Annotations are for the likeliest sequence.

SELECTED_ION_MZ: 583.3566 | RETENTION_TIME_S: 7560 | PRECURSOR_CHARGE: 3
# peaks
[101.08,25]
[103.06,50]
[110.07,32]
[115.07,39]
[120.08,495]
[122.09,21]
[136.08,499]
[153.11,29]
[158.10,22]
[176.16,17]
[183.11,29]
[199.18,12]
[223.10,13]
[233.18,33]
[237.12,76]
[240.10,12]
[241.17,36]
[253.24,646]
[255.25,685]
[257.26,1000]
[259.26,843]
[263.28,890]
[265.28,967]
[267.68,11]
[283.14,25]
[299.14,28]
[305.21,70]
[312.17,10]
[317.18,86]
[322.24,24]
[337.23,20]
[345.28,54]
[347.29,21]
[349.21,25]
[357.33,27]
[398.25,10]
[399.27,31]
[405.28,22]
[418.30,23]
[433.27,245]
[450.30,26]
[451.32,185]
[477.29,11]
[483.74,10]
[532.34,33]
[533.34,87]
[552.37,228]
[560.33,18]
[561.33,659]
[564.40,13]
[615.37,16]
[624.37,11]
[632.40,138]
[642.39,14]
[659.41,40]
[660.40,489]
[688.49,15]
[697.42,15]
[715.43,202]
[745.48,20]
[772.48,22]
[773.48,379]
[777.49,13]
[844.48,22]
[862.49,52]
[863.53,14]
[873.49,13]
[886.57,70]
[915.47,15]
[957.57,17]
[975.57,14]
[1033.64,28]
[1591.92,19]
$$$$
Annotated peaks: b2 at 561.33, immonium Y at 136.08, immonium F at 120.08, b3 at 660.40, b4 at 773.48, b1 at 433.27, y2 at 552.37, y3 at 715.43, y1 at 451.32, a3 at 632.40, a2 at 533.34, cleaved tag at 305.21, b5 at 886.57, y4 at 862.49, b6 at 1033.64, y3-H2O++ at 349.21, y4-H2O at 844.48, a1 at 405.28, a4 at 745.48, y5-H2O at 957.57, y3-H2O at 697.42, y5 at 975.57, b3-H2O at 642.39, y2-H2O++ at 267.68
Peptide: (+304.21)-QQVLLFYTK(+304.21) (confidence 99%)
Theoretical neutral mass: 1747.0529 Da; Error: -2.8 ppm; Bonds covered: 8 of 8; Observed mass: 1747.048 Da

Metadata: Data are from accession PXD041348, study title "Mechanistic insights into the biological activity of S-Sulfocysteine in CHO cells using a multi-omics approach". The sample analysed here came from Cricetulus griseus. Protein digestion was performed with trypsin. The instrument used was timsTOF Pro.